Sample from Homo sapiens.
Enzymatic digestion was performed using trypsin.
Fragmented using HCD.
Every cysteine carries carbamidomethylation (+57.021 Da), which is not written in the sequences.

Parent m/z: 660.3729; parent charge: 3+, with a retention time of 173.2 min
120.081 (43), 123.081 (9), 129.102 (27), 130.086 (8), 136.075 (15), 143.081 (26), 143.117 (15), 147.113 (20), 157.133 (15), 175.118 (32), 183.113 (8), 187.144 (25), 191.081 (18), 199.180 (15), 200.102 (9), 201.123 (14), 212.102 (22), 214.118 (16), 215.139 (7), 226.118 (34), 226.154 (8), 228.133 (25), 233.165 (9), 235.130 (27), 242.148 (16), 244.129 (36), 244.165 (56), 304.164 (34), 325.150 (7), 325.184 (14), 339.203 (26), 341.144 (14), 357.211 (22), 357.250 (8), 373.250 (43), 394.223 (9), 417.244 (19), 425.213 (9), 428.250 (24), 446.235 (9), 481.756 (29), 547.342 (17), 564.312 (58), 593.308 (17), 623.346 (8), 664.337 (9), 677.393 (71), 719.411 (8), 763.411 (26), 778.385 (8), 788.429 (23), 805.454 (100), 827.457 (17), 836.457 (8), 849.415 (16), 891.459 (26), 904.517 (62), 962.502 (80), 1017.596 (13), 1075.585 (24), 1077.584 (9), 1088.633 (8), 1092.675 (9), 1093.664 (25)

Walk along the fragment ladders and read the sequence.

With a charge of 3+, the precursor at m/z 660.3729 amounts to 1978.097 Da as a neutral molecule.

y series, read from the C-terminus, beginning at water plus a proton (19.018):
y1 175.118: +156.100 = R
y2 304.164: +129.046 = E
y3 417.244: +113.080 = L/I
y4 564.312: +147.068 = F
y5 677.393: +113.081 = L/I
y6 805.454: +128.061 = Q
y7 904.517: +99.063 = V
y8 1017.596: +113.079 = L/I
y9 1088.633: +71.037 = A
Taking the last y ion from MH+ leaves 890.47 = an open gap

b ladder, read from the N-terminal end, beginning with a proton (1.007):
b 228.133: +227.126 = a gap, perhaps A + R, or L/I + N, or Q + V
b 593.308: +365.175 = an open gap
b 664.337: +71.029 = A
b 763.411: +99.074 = V
b 891.459: +128.048 = Q
b 962.502: +71.043 = A
b 1075.585: +113.083 = L/I

Reading, N- to C-terminus: [227.126][365.175]AVQALVQLFLER (unresolved stretches are given as masses). L stands for leucine or isoleucine, which have the same mass.

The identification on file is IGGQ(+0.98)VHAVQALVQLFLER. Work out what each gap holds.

Gap 227.126 -> IGG (227.127)
Gap 365.175 -> Q(+0.98)VH (365.170)
Whole peptide: calculated 1978.100 Da, measured 1978.097.

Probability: 99%
Annotation: 805.45: y6, 962.50: b10, 677.39: y5, 904.52: y7, 564.31: y4, 120.08: immonium F, 304.16: y2, 175.12: y1, 481.76: b10^2+, 891.46: b9, 339.20: y5^2+, 763.41: b8, 228.13: b3, 1075.59: b11, 788.43: y6-NH3, 417.24: y3, 593.31: b6, 242.15: int. QL, 143.12: a2, 1017.60: y8, 200.10: int. QA, 446.24: b9^2+, 394.22: y6-H2O^2+, 664.34: b7, 1088.63: y9